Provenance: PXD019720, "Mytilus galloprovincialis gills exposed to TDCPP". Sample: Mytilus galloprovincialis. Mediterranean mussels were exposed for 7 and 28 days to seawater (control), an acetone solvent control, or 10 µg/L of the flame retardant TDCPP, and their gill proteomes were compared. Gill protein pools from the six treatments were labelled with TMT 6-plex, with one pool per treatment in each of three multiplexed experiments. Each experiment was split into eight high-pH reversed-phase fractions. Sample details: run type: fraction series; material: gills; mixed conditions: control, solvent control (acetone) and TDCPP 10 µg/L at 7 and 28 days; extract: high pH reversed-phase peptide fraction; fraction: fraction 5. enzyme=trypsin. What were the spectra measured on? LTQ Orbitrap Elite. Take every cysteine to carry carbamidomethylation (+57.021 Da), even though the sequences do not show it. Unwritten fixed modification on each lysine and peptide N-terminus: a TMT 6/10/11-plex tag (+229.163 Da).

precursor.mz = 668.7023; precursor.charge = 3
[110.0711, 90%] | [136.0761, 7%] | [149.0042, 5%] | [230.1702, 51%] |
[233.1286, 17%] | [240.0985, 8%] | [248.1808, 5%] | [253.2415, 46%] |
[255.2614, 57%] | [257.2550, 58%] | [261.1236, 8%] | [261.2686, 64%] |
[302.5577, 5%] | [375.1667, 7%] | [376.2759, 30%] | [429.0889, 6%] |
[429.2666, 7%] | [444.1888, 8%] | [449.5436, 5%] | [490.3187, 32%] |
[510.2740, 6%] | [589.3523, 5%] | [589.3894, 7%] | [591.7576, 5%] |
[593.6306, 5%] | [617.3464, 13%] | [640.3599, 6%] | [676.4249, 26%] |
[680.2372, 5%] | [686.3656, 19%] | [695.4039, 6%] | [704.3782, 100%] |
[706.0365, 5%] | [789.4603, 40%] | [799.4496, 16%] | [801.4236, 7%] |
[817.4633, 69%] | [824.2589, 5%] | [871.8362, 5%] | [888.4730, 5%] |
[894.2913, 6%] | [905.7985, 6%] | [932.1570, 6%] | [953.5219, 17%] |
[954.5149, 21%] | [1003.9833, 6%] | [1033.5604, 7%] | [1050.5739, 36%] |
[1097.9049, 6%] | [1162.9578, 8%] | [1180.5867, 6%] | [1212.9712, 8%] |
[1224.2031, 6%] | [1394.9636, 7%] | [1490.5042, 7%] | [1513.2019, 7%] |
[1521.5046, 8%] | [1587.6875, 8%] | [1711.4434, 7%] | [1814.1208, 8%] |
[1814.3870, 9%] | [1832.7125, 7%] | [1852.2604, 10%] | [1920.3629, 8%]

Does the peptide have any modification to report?
Modifications to report: none.

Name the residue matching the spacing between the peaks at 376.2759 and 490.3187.
Gap: 114.0428 | Match: asparagine (N) | Residue mass: 114.0429

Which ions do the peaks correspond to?
y(1) 376.2759
y(2) 490.3187
y(3) 589.3894
y(4) 676.4249
y(6) 953.5219
y(7) 1050.5739
b(2) 429.2666
b(4) 617.3464
b(5) 704.3782
b(6) 817.4633
b(7) 954.5149
b(5)-H2O 686.3656
b(6)-H2O 799.4496
b(8)-H2O 1033.5604
a(4) 589.3523
internal PY-CO 233.1286
internal PY 261.1236
internal PYN 375.1667
immonium H 110.0711
immonium Y 136.0761
intact tag 230.1702

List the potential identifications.
* AQSTSLHPYNSVNK [99%]

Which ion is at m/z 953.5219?
You are looking at y(6) at m/z 953.5219, which corresponds to the last 6 residues (YNSVNK), charge 1+.

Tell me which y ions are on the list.
y1, y2, y3, y4, y6 and y7.

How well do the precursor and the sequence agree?
Error +0.4 ppm vs. calculated m/z 668.7020.

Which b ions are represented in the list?
b2, b4, b5, b6 and b7.